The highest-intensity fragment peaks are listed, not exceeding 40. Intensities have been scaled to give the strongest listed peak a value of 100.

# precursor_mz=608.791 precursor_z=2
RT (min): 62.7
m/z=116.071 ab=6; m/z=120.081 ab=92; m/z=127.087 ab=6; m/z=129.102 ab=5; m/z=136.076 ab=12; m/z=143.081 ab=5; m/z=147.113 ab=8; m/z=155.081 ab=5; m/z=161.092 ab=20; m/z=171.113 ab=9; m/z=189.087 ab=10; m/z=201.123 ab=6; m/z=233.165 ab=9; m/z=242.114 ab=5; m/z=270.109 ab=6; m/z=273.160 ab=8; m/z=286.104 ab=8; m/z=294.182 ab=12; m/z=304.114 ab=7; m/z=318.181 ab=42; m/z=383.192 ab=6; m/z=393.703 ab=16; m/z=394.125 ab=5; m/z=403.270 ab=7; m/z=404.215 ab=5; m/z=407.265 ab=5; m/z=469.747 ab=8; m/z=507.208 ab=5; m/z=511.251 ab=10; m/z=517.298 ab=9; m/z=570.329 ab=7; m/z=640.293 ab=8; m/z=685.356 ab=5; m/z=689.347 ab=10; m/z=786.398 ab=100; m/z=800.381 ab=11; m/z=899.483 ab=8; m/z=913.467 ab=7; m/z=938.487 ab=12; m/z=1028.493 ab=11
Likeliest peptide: TSDLDDYLFK 99%
Chemical formula: C55H81N11O20
Calculated monoisotopic mass: 1215.5659 Da
Explained intensity: 43%
Bonds covered: 8 of 9
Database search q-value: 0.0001
Protein match: Threonine--tRNA ligase (thrS, A0A857DG65)
Protein positions: 225-234
Observed mass: 1215.567 Da
Order not fixed by the main ion series: T1-S2
Fragment annotation: 120.081 is imm F, 161.092 is a2+, 136.076 is imm Y, 294.182 is y2+, 800.381 is y6+, 1028.493 is y8+, 189.087 is b2+, 286.104 is b3-H2O+, 147.113 is y1+, 913.467 is y7+, 304.114 is b3+, 570.329 is y4+, 394.125 is int. DDY, 685.356 is y5+, 407.265 is y3+, 129.102 is y1-H2O+, 507.208 is int. LDDY
Likely also present: LGFLPGDLQEK, 2+, precursor 608.83. Ions: 171.113 is b2+, 318.181 is b3+, 404.215 is y3+, 517.298 is y4+, 689.347 is y6+, 786.398 is y7+, 899.483 is y8+

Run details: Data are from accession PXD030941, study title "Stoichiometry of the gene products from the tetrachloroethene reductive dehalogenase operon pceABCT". The sample comes from Dehalobacter restrictus. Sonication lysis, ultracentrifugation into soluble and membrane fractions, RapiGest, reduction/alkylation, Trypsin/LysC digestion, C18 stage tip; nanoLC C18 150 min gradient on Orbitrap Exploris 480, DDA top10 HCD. Peptides were generated by digestion with trypsin. Acquired on Orbitrap Exploris 480 with HCD.